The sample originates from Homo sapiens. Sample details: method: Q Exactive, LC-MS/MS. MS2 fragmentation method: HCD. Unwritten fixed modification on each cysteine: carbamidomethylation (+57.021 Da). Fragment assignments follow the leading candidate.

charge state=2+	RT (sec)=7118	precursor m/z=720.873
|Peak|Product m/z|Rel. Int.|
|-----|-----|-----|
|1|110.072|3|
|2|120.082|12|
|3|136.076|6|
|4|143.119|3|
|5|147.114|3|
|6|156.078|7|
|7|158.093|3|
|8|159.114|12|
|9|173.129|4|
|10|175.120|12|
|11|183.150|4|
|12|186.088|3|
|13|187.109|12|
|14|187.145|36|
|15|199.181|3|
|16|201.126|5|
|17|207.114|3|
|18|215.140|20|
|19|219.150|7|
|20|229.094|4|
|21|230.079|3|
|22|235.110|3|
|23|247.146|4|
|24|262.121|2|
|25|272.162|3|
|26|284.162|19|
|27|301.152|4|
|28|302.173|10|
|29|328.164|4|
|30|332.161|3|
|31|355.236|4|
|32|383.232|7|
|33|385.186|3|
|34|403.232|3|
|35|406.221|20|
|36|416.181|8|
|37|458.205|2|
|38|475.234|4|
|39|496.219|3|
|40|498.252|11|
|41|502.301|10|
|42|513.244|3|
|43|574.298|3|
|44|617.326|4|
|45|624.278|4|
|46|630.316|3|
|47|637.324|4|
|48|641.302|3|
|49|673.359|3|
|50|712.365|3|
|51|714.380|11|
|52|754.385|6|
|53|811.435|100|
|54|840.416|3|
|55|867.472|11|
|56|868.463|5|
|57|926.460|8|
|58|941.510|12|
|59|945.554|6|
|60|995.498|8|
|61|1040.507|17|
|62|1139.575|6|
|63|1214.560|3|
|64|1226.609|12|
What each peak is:
158.093	y1-NH3
159.114	internal-SV-CO
173.129	internal-LS-CO
175.120	y1
187.109	internal-SV
187.145	a2
201.126	internal-LS
215.140	b2
230.079	internal-ND
284.162	b3-H2O
301.152	internal-SVN
302.173	b3
383.232	b4-H2O
403.232	y3
406.221	y7^2
416.181	internal-SVND
502.301	y4
617.326	y5
630.316	b6
637.324	internal-PPDVLD
712.365	prec-NH3^2
714.380	y6
811.435	y7
926.460	y8
1040.507	y9
1139.575	y10
1226.609	y11
Top hit: TLSVNDPPDVLDR
P(correct): 0.99
Matched intensity: 67%; Source protein: Interleukin enhancer-binding factor 3 (ILF3, Q12906); Protein positions: 188-200; Protein's organism: Homo sapiens; Order not shown by the fragments: T1-L2, L11-D12